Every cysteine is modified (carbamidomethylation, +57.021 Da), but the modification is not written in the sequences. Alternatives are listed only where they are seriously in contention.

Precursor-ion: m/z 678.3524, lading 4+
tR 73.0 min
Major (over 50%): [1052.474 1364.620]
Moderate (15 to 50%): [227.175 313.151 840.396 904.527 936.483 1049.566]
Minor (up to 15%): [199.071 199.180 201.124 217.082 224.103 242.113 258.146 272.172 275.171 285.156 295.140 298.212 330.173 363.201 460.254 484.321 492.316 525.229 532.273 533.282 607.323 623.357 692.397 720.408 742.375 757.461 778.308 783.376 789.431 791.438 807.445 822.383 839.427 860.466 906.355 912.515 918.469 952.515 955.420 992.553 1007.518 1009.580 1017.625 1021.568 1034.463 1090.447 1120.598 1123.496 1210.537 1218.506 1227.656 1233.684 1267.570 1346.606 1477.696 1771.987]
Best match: ILAPPPPAFISELPGSAPN(+0.98)GGGHQEQK (99%)
PTMs: deamidation on N19; Monoisotopic mass: 2709.3762 Da; Mass error: +1.6 ppm; Explained intensity: 71%; Backbone bonds with an ion: 17 of 26; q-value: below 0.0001; From protein: Protein BZZ1 (SMACR_03228, A0A8S8ZU97); Location: 551-577; Species: Sordaria macrospora; Observed mass: 2709.380 Da
Peak labels:
199.07 SE-H2O internal
199.18 a(2)
201.12 IS internal
217.08 SE internal
224.10 PGS-H2O internal
227.18 b(2)
242.11 PGS internal
258.15 y(2)-NH3
275.17 y(2)
298.21 b(3)
313.15 PGSA internal
363.20 APPP internal
460.25 PPPPA internal
492.32 b(5)
525.23 PGSAPN(+0.98) internal
532.27 y(4)
607.32 PPPPAF internal
623.36 PPPAFI internal
757.46 b(8)
783.38 y(7)
822.38 y(8)-H2O
840.40 y(8)
904.53 b(9)
955.42 y(9)
1017.63 b(10)
1034.46 y(10)-H2O
1052.47 y(10)
1123.50 y(11)
1210.54 y(12)
1233.68 b(12)
1267.57 y(13)
1346.61 y(14)-H2O
1364.62 y(14)
1477.70 y(15)

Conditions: The sample comes from Sordaria macrospora. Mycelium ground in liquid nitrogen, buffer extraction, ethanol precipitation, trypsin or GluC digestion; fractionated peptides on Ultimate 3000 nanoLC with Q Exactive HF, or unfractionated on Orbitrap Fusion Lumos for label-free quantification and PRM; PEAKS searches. Sample details: strain: R19027 (wild type); genotype: wild type; genome: PRJNA391581; material: mycelium; time: 7 days; medium: BMM liquid medium; method: trypsin digestion, pH 8. Digestion of the proteins employed trypsin.